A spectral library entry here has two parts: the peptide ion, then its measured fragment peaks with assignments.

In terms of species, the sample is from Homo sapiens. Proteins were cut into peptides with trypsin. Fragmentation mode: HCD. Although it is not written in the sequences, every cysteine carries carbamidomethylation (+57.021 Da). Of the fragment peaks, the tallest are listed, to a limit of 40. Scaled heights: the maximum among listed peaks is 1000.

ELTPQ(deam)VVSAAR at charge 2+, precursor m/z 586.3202
101.071 122
102.055 129 "a1"
110.072 244
115.087 100 "AA-CO internal"
120.081 633
129.066 106
129.102 643
130.087 181
136.076 254
143.082 112 "AA internal"
143.118 341
147.113 294
171.113 152 "TP-CO internal"
173.129 101
175.119 312 "y1"
185.165 174
187.144 171
197.128 145
199.108 161 "TP internal"
201.123 178
215.139 489 "a2"
225.123 105 "b2-H2O"
227.102 259 "PQ(deam) internal"
243.134 282 "b2"
246.182 122
272.173 119
326.171 304 "b3-H2O"
342.205 107
404.225 201 "y4"
414.732 478 "y8(2+)"
503.294 363 "y5"
555.271 145
602.362 387 "y6"
603.796 199
623.317 101
731.407 196 "y7"
828.458 1000 "y8"
929.515 171
943.501 102
1002.388 159
Probability: 0.99

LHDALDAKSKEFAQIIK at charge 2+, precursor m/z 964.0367
110.071 287 "immonium H"
129.102 331 "y1-H2O"
147.112 215 "y1"
166.061 163
223.156 166 "a2"
234.123 220
251.150 1000 "b2"
260.197 206 "y2"
301.187 279
352.126 171
366.176 583 "b3"
373.281 124 "y3"
437.213 433 "b4"
550.295 243 "b5"
599.854 238
665.321 431 "b6"
706.419 177
736.363 236 "b7"
769.380 138 "b14-NH3(2+)"
777.900 257 "b14(2+)"
834.438 521 "b15(2+)"
838.965 296 "y15(2+)"
848.484 132 "y7"
854.511 227
857.864 150
890.981 313 "b16(2+)"
907.493 179 "y16(2+)"
934.506 411
955.541 209
956.026 137
966.017 258
966.497 743
1063.602 243 "y9"
1191.698 141 "y10"
1221.588 243
1222.571 139
1262.756 245 "y11"
1377.782 195 "y12"
1378.768 130
1676.879 134
Probability: 0.99